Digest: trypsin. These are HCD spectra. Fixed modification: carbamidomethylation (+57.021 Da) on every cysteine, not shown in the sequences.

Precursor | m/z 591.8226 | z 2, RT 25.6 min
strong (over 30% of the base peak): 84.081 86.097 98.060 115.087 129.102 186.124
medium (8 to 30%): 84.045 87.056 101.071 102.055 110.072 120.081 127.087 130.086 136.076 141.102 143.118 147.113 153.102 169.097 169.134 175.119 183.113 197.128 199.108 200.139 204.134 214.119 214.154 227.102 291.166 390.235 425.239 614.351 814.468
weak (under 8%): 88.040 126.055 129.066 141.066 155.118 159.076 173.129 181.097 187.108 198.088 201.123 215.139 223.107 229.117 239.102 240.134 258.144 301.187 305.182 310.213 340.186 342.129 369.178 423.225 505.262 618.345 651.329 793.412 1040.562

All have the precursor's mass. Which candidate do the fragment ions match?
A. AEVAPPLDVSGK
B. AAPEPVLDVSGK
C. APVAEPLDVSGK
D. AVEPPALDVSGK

Chosen: B (AAPEPVLDVSGK).

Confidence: 0.99
Interpreted peaks: 84.045 is imm(E-H2O) | 84.081 is imm(K-NH3) | 86.097 is imm(L/I) | 88.040 is imm(D) | 102.055 is imm(E) | 115.087 is a2 | 129.102 is y1-H2O | 130.086 is y1-NH3 | 147.113 is y1 | 186.124 is y2-H2O | 187.108 is y2-NH3 | 204.134 is y2 | 240.134 is b3 | 291.166 is y3 | 310.213 is PVL internal | 369.178 is b4 | 390.235 is y4 | 423.225 is PEPV internal | 425.239 is PVLD internal | 505.262 is y5 | 618.345 is y6 | 793.412 is b8 | 814.468 is y8 | 1040.562 is y10